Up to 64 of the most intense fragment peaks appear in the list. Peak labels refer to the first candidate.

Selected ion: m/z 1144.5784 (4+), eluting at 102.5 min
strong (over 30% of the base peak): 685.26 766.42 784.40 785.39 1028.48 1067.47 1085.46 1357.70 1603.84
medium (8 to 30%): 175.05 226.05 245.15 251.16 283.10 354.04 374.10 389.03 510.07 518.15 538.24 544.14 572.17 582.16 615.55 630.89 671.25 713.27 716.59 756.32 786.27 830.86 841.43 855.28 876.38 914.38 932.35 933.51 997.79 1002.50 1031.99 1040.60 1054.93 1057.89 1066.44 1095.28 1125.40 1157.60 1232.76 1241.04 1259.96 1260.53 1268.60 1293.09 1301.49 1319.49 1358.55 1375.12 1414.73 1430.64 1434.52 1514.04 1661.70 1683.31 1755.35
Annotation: y(1)+ +R at 175.05, y(8)+ at 1085.46, y(11)+ +NSK at 1414.73, y(13)++ +FV at 830.86, y(20)++ at 1268.60, y(22)++ +LV at 1375.12, y(28)++ at 1755.35, b(2)+ +LH at 251.16, b(5)+ +TDA at 538.24, b(6)+ +F at 685.26, b(7)+ +V at 784.40, b(10)+ +PGQ at 1066.44, b(16)++ at 914.38, y(8)-H2O+ at 1067.47, b(7)-H2O+ at 766.42, b(7)+ isotope at 785.39
Proposed sequence: LHTDAFVPGQPFELQFLVLENEYQVFVNSKPIC(+57.02)QFAH(+57.02)R [0.15]; else LHTDAFVPGQPFELQFLVLENE(+57.02)YQVFVNSKPIC(+57.02)QFAHR [0.10]; else LHTDAFVPGQPFELQFLVLE(+57.02)NEYQVFVNSKPIC(+57.02)QFAHR [0.10]; else another sequence or form [0.65]
Precursor neutral mass: 4574.284 Da

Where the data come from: Enzyme used for proteolysis: trypsin. The method of fragmentation was HCD. Low-resolution MS/MS; allow 0.5 m/z on fragment masses.